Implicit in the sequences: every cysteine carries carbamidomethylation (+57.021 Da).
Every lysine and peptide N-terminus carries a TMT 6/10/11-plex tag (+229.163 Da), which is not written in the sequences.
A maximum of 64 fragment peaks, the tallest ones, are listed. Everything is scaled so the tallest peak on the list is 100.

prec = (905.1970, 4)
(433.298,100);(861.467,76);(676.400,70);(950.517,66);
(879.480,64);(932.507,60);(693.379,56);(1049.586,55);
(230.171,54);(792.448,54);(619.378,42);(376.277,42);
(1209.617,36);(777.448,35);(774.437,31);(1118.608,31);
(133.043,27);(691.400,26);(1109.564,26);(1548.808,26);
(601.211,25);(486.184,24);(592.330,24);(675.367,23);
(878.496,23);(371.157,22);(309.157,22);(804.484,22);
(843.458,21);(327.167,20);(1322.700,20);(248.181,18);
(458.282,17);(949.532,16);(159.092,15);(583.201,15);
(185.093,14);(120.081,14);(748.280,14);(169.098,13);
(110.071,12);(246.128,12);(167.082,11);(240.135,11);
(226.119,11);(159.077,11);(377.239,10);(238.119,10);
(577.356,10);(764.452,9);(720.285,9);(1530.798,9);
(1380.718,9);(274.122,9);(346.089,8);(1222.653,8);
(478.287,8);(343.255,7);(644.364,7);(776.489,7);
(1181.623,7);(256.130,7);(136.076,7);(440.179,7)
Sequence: FSQTVSAVCLPSADDDFPAGTLCATTGWGK
How sure: near certain
Theoretical neutral mass: 3616.7584 Da
Intensity explained: 83%
Bond coverage: 20 of 29
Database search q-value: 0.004
Neutral mass: 3616.759 Da
Residues whose order the peaks leave open: S2-Q3, P11-F17, P18-A19, G20-T21
Annotated peaks: 120.081: F immonium, 133.043: C(cam) immonium, 159.077: internal SA, 159.092: W immonium, 167.082: internal PS-18, 169.098: internal PA, 185.093: internal PS, 226.119: internal PAG, 230.171: tag ion, 238.119: internal PSA-18, 246.128: internal CL-28, 256.130: internal PSA, 274.122: internal CL, 327.167: internal PAGT, 346.089: internal DDD, 371.157: internal PSAD, 376.277: y1, 377.239: b1, 433.298: y2, 486.184: internal PSADD, 592.330: b3, 601.211: internal PSADDD, 619.378: y3, 675.367: b4-18, 676.400: y4, 693.379: b4, 764.452: a5, 774.437: b5-18, 777.448: y5, 792.448: b5, 861.467: b6-18, 878.496: y6, 879.480: b6, 932.507: b7-18, 949.532: y7, 950.517: b7, 1049.586: b8, 1109.564: y8, 1181.623: a9, 1209.617: b9, 1222.653: y9, 1322.700: b10, 1380.718: y11, 1530.798: y13-18, 1548.808: y13

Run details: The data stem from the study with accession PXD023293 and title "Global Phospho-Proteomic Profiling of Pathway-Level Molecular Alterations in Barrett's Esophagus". The sample was sourced from Homo sapiens. The enzyme used for digestion was trypsin. Instrument | Q Exactive HF-X. Fragments with a clear isotope pattern were recalculated as singly charged ions.